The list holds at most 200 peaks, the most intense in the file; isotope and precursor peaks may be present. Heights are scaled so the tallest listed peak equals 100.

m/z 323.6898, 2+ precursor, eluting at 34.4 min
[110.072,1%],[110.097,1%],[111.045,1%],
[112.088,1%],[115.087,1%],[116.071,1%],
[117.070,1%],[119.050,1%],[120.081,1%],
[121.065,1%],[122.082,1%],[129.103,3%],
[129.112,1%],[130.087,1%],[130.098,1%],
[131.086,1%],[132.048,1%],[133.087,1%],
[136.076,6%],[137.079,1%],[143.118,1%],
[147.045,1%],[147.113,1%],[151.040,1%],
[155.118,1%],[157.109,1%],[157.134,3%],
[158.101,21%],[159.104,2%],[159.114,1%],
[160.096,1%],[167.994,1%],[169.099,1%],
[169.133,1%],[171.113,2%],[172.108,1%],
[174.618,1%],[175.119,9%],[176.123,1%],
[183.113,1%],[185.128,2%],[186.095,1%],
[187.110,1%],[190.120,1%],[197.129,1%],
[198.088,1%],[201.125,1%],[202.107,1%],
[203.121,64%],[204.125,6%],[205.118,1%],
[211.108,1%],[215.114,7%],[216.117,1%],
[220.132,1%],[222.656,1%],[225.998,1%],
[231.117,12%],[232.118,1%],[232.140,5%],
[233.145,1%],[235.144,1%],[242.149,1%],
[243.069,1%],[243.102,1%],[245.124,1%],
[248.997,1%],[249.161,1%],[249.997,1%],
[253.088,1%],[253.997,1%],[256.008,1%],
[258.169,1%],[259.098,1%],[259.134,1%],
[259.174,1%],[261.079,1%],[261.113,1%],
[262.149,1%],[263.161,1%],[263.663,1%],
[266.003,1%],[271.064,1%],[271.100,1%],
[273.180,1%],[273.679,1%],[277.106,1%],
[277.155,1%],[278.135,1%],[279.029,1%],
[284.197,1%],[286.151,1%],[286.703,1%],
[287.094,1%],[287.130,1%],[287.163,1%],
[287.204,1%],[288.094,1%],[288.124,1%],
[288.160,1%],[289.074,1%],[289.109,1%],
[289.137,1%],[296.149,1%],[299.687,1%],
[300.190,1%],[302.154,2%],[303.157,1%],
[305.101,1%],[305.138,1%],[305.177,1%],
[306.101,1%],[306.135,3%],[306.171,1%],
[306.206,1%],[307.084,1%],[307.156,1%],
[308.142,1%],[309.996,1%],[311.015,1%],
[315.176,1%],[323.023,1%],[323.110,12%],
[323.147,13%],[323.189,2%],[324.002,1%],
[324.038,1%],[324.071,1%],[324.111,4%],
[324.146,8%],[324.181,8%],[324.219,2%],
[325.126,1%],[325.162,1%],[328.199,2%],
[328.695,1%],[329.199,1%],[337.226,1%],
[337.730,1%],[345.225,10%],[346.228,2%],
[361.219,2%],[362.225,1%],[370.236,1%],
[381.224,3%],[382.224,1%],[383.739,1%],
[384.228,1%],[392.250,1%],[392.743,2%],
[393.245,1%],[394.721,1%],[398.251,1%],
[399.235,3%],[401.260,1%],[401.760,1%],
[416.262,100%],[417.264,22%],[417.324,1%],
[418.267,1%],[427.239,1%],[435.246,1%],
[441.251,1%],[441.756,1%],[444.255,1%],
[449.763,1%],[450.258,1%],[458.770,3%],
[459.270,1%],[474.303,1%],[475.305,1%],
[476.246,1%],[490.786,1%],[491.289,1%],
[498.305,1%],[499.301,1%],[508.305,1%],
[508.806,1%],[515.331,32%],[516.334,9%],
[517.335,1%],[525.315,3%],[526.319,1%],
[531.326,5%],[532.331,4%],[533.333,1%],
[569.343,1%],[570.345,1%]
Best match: MVAIGR
Estimated confidence: fairly high
Alternatives: MVALGR, very low
Mods: none
Matched intensity: 65%
Cleavages seen: 5 of 5
Order not fixed by the main ion series: none
Interpreted peaks (best match): 175.119 y1; 232.140 y2; 345.225 y3; 416.262 y4; 515.331 y5; 258.169 y5^2; 231.117 b2; 302.154 b3; 157.109 y1-H2O; 215.114 y2-NH3; 328.199 y3-NH3; 398.251 y4-H2O; 399.235 y4-NH3; 498.305 y5-NH3; 203.121 a2; 315.176 prec-NH3^2; 143.118 int(VA-CO); 157.134 int(AI-CO); 171.113 int(VA); 185.128 int(AI); 242.149 int(AIG); 284.197 int(VAI); 112.088 immonium R-NH3; 129.112 immonium R; 176.123 y1 13C; 204.125 a2 13C; 216.117 y2-NH3 13C; 232.118 b2 13C; 233.145 y2 13C; 303.157 b3 13C; 329.199 y3-NH3 13C; 346.228 y3 13C; 417.264 y4 13C; 418.267 y4 13C2; 516.334 y5 13C; 517.335 y5 13C2

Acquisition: Species: Homo sapiens. Protease for the digest: trypsin. Fragmentation | HCD.